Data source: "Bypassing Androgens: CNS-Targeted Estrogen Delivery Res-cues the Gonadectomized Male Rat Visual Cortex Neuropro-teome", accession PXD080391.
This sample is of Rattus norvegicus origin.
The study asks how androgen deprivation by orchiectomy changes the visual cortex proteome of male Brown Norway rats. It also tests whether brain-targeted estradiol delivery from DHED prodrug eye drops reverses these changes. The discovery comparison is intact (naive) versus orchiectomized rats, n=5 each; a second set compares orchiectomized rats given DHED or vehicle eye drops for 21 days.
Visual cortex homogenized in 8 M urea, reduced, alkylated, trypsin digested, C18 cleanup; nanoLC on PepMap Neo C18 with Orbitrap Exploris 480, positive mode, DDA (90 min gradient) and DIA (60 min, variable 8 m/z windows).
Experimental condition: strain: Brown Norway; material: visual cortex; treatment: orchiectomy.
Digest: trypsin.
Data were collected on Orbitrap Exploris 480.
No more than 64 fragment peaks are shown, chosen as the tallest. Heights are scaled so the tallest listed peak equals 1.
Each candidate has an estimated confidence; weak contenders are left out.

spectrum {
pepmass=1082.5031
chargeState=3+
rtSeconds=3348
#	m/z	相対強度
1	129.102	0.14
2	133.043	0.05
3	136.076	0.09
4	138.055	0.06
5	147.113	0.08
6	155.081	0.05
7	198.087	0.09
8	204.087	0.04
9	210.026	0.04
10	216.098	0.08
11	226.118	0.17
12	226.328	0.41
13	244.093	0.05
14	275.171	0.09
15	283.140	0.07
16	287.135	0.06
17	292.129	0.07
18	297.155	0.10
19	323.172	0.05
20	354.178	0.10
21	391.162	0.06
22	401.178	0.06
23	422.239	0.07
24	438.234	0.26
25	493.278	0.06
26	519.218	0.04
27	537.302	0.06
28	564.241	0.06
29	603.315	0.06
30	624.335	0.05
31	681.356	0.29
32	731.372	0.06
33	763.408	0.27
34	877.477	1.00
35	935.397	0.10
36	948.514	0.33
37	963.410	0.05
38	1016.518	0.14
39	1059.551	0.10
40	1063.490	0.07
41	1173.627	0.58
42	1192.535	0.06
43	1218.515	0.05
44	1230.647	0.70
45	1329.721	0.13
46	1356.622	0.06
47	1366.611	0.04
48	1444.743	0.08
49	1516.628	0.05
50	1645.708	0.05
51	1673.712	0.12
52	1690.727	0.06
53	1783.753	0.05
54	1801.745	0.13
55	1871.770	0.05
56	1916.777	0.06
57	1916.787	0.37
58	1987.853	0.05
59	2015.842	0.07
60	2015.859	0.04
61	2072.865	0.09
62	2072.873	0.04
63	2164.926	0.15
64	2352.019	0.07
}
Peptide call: ASGANYSFHKESSC[Carbamidomethyl]FQDVGPQAPVGSVYQK, near certain
PTMs: carbamidomethylation on C14 | Elemental formula: C142H209N39O47S | Calculated mass: 3244.4884 Da | Backbone bonds with an ion: 21 of 29 | Protein: Drebrin-like protein (Dbnl, Q9JHL4) | Organism: Rattus norvegicus | Order taken from the database: A1-G3, S7-H9, C14-F15, P20-Q21, P23-V24
Assigned peaks:
ion	m/z
y1-H2O	129.10
C(cam) immonium	133.04
Y immonium	136.08
y1	147.11
GP internal	155.08
b3-H2O	198.09
b3	216.10
PQ internal	226.12
QD internal	244.09
y2	275.17
GPQ internal	283.14
b4	287.14
YQ internal	292.13
PQA internal	297.16
GPQA internal	354.18
FQD internal	391.16
b5	401.18
y3	438.23
PQAPV internal	493.28
y4	537.30
b6	564.24
PVGSVY internal	603.32
y5	624.34
y6	681.36
y8	877.48
b9	935.40
y9	948.51
y10-NH3	1059.55
b10	1063.49
y11	1173.63
b11	1192.54
y12	1230.65
y13	1329.72
b13	1366.61
y14	1444.74
a15	1645.71
b15	1673.71
b16-H2O	1783.75
b16	1801.75
b17	1916.79
a18	1987.85
b18	2015.86
b19	2072.87